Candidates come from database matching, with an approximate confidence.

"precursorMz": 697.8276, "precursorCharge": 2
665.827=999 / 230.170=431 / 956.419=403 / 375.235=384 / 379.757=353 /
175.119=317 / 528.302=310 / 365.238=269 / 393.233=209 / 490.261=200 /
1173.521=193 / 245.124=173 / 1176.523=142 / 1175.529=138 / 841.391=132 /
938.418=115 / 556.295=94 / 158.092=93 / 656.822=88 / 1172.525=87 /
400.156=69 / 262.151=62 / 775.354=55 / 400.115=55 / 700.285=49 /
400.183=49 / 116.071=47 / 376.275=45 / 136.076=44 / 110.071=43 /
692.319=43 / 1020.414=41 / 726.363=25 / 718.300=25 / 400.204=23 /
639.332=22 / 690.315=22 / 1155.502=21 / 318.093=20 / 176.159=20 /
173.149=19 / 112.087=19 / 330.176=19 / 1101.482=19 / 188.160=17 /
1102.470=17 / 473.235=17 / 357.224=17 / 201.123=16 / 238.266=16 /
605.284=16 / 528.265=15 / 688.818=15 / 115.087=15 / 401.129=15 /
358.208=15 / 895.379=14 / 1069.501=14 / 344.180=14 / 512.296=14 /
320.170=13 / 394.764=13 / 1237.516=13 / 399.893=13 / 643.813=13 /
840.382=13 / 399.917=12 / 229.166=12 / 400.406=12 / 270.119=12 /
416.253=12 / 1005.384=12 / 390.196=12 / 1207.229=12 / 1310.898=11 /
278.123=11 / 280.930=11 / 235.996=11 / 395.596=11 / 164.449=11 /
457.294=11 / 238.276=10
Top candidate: [TMT6plex]-YYM[Oxidation]SDDISR
Assignment confidence: secure, 99%
Next best: n/a
PTMs: a TMT 6/10/11-plex tag on the N-terminus and oxidation on M3
Chemical formula: C57[13C]4H92N13[15N]O21S
Calculated monoisotopic mass: 1393.6387 Da
From protein: Transcriptional regulator ATRX (Atrx, A0A8I6GFB1)
Position in protein: 202-210
Organism: Rattus norvegicus
Order not fixed by the main ion series: none
Peaks accounted for:
  665.827 parent-CH4SO++
  230.170 whole tag
  956.419 b6-CH4SO
  375.235 y3
  175.119 y1
  528.302 a2
  365.238 a1
  393.233 b1
  490.261 y4
  245.124 y2-NH3
  841.391 b5-CH4SO
  938.418 y8-CH4SO
  556.295 b2
  158.092 y1-NH3
  262.151 y2
  775.354 y7-CH4SO
  136.076 imm Y
  692.319 y6
  1020.414 b6
  726.363 b4-CH4SO
  639.332 b3-CH4SO
  318.093 int SDD
  112.087 imm R-NH3
  473.235 y4-NH3
  357.224 y3-H2O
  605.284 y5
  688.818 parent-H2O++
  358.208 y3-NH3
  1069.501 b7-CH4SO

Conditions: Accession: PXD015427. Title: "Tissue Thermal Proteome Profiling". Taxon: Rattus norvegicus. Peptides were produced with trypsin as the protease. MS/MS on Q Exactive, fragmentation by HCD.